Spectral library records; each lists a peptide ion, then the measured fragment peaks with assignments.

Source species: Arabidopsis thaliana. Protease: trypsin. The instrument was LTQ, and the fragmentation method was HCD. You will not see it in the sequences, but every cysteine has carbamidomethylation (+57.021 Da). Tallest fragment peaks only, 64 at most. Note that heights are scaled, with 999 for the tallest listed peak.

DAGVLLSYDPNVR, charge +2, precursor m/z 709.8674
120.080 432, 129.102 622, 130.086 108, 132.080 133
136.075 436 <imm Y>, 143.117 165, 144.076 131, 147.112 228
171.112 97, 172.071 275, 173.128 98, 175.086 163
175.118 172 <y1>, 177.101 541, 183.148 121, 189.101 366
201.123 97, 216.097 99 <a3>, 219.111 104, 224.754 242
234.122 700, 237.123 152, 242.185 99, 244.092 255 <b3>
244.164 308, 247.106 156, 249.159 138, 265.118 107
269.087 134, 276.134 143, 277.154 111, 285.154 100
286.114 184, 304.128 105, 315.165 123, 320.138 147
321.151 178, 331.196 107, 348.131 112, 349.141 117
445.203 99, 461.214 146, 485.283 430 <y4>, 613.328 999
657.861 149, 658.366 238, 702.398 154, 741.423 285
781.408 104, 788.429 118, 850.396 246 <y7>, 854.506 199
907.446 123, 925.464 194, 963.482 187 <y8>, 967.586 124
968.589 240, 1012.480 137, 1069.509 284, 1076.560 209 <y9>
1127.633 146, 1130.638 112, 1131.638 122, 1156.531 118
Certainty: very strong

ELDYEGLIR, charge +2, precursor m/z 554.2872
120.080 332, 129.065 63, 129.102 243, 130.065 71
130.086 78, 136.075 999 <imm Y>, 141.065 75, 143.117 428
147.112 85, 158.091 62 <y1-NH3>, 159.076 52, 159.092 94
167.092 75, 173.127 173, 175.118 413 <y1>, 183.112 59
195.076 82, 197.128 494, 199.179 47, 200.138 46
201.122 94 <LD-CO internal>, 202.082 66, 209.055 46, 215.138 616 <a2>
223.106 66, 224.783 53, 224.805 69, 225.024 76
225.122 260 <b2-H2O>, 228.133 68, 229.116 50 <LD internal>, 235.107 133
243.133 87 <b2>, 251.102 291 <DY-CO internal>, 259.107 64, 261.122 47
261.154 43, 265.116 70 <YE-CO internal>, 271.176 86 <y2-NH3>, 279.096 75 <DY internal>
288.202 119 <y2>, 293.112 75 <YE internal>, 340.149 160 <b3-H2O>, 350.132 57 <YEG internal>
389.180 99, 401.288 43 <y3>, 458.307 877 <y4>, 475.217 67
569.336 85 <y5-H2O>, 587.250 46, 587.349 659 <y5>, 658.383 60
686.413 90, 693.406 75, 750.267 42, 750.411 515 <y6>
773.417 48, 775.401 117, 808.427 51, 846.460 95
865.438 772 <y7>, 879.466 61, 935.497 45, 936.494 176
Certainty: very strong